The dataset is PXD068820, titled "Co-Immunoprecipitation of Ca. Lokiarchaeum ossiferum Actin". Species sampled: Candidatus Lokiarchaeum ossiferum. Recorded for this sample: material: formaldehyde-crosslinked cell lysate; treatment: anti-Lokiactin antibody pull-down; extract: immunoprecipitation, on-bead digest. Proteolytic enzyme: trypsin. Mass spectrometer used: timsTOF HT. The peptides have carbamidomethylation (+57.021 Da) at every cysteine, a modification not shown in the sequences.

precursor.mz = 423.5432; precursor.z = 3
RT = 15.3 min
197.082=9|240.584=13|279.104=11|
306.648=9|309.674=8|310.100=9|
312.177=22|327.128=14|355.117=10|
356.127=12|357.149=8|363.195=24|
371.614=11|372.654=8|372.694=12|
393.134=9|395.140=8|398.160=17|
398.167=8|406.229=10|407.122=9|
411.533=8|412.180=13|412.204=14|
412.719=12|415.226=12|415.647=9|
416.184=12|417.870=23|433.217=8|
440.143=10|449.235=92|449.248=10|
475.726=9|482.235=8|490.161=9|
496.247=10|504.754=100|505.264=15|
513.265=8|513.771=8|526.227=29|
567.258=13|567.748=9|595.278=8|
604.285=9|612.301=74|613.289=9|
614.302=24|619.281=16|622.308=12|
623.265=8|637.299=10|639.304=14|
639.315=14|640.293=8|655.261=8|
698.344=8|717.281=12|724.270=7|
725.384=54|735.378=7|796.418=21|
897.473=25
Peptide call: QDQTALYHHR (confidence 0.99)
Formula: C54H81N19O17
Calculated monoisotopic mass: 1267.6058 Da
Error: +1.6 ppm
Matched intensity: 51%
Backbone bonds with an ion: 7 of 9
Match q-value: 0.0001
Organism: Candidatus Lokiarchaeum
Neutral mass: 1267.608 Da
Residues the ladder does not order: Q1-D2, H9-R10
Annotation:
m/z 306.648: y4 2+
m/z 312.177: y2
m/z 363.195: y5 2+
m/z 417.870: parent-NH3 3+
m/z 449.235: y3
m/z 504.754: y8-NH3 2+
m/z 513.265: y8 2+
m/z 513.771: y8 2+ 13C
m/z 526.227: b5-H2O
m/z 595.278: y4-NH3
m/z 612.301: y4
m/z 639.315: b6-H2O
m/z 640.293: b6-NH3
m/z 725.384: y5
m/z 796.418: y6
m/z 897.473: y7